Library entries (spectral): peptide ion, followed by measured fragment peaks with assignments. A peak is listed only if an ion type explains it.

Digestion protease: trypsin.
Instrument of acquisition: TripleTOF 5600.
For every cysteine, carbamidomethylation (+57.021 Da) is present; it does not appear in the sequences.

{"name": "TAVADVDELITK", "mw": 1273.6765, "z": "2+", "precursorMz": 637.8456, "peak_list": {"143.117": [15.1, "int(AV-CO)"], "145.097": [51.6, "a2"], "171.114": [13.2, "int(AV)"], "173.092": [100.0, "b2"], "215.104": [12.9, "int(DV)"], "245.079": [27.9, "int(DE)"], "248.162": [21.4, "y2"], "272.161": [58.8, "b3"], "286.139": [19.7, "int(VAD)"], "330.133": [13.7, "int(DVD)"], "343.196": [18.3, "b4"], "344.146": [16.2, "int(VDE)"], "358.164": [34.5, "int(DEL)"], "361.244": [22.6, "y3"], "401.168": [11.2, "int(ADVD)"], "440.215": [12.3, "b5-H2O"], "458.227": [23.8, "b5"], "474.332": [15.7, "y4"], "603.374": [14.2, "y5"], "718.399": [32.7, "y6"], "817.473": [23.9, "y7"], "932.495": [50.1, "y8"], "1003.531": [72.5, "y9"], "1102.600": [18.2, "y10"]}}
Confidence: 0.99

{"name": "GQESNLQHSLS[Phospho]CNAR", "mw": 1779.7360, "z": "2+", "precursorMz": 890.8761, "peak_list": {"520.226": [25.5, "y4"], "589.247": [29.8, "y5-H3PO4"], "629.284": [36.4, "b6"], "687.227": [23.6, "y5"], "702.328": [53.5, "y6-H3PO4"], "789.369": [90.7, "y7-H3PO4"], "894.396": [38.9, "b8"], "926.426": [100.0, "y8-H3PO4"], "981.441": [22.1, "b9"], "1024.396": [28.2, "y8"], "1054.483": [51.1, "y9-H3PO4"], "1167.555": [22.1, "y10-H3PO4"]}}
Confidence: 0.99

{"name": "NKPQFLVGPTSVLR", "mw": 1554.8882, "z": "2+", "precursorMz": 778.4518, "peak_list": {"226.120": [8.4, "b2-NH3"], "243.145": [3.8, "b2"], "486.272": [3.2, "int(PQFL)"], "585.342": [3.3, "int(PQFLV)"], "672.401": [6.4, "y6"], "827.468": [3.0, "b7"], "828.492": [11.8, "y8"], "941.575": [8.6, "y9"], "1088.650": [8.8, "y10"], "1313.754": [15.8, "y12"], "1555.891": [100.0, "parent"]}}
Confidence: 0.99

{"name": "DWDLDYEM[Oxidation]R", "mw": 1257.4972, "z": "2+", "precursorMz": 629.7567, "peak_list": {"175.116": [9.5, "y1"], "274.119": [100.0, "a2"], "284.099": [31.9, "b2-H2O"], "302.110": [46.1, "b2"], "322.156": [11.1, "y2"], "387.195": [14.3, "y3-CH4SO"], "417.142": [55.8, "b3"], "530.218": [7.9, "b4"], "550.261": [43.7, "y4-CH4SO"], "614.260": [7.9, "y4"], "665.283": [24.3, "y5-CH4SO"], "729.281": [66.4, "y5"], "778.362": [30.5, "y6-CH4SO"], "842.362": [29.1, "y6"], "957.412": [41.4, "y7"]}}
Confidence: 0.99